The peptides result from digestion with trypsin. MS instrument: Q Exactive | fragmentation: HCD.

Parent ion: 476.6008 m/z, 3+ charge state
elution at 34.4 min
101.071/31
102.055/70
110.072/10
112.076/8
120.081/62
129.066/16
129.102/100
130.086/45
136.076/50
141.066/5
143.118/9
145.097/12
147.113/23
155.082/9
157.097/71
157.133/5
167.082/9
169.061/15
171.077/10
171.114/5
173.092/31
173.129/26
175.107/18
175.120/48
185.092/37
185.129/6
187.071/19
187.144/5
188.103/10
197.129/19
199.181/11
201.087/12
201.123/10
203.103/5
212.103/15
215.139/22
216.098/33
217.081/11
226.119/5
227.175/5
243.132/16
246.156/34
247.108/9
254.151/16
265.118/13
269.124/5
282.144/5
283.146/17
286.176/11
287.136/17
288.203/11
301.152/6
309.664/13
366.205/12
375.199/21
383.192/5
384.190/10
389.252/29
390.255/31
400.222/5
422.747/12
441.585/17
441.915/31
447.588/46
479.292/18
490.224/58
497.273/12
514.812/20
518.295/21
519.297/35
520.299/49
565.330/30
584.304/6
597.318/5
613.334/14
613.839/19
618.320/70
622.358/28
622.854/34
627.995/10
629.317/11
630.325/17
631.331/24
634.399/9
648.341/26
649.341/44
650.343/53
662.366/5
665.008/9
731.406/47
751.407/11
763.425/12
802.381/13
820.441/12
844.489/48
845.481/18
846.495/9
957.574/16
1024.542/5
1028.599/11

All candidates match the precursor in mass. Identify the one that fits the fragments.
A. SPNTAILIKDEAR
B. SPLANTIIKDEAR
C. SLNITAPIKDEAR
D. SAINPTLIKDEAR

A
Count of matched b and y ions: 19 for A, 14 for B, 10 for C and 12 for D.

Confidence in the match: confident
Explained peaks: imm. E at 102.055, a2 at 157.097, b2-H2O at 167.082, y1 at 175.120, b2 at 185.092, y3^2 at 188.103, y2 at 246.156, int NTA-H2O at 269.124, int TAI at 286.176, int NTA at 287.136, y5-NH3^2 at 301.152, y5^2 at 309.664, y6^2 at 366.205, y3 at 375.199, int PNTA at 384.190, int NTAI at 400.222, y7^2 at 422.747, y12^3 at 447.588, y8^2 at 479.292, y4 at 490.224, int PNTAI at 497.273, y9^2 at 514.812, b10-H2O^2 at 518.295, y10^2 at 565.330, b6 at 584.304, y11-NH3^2 at 613.839, y5 at 618.320, y11^2 at 622.358, y11^2+i at 622.854, y12-NH3^2 at 662.366, y6 at 731.406, y7 at 844.489, y8 at 957.574, y9 at 1028.599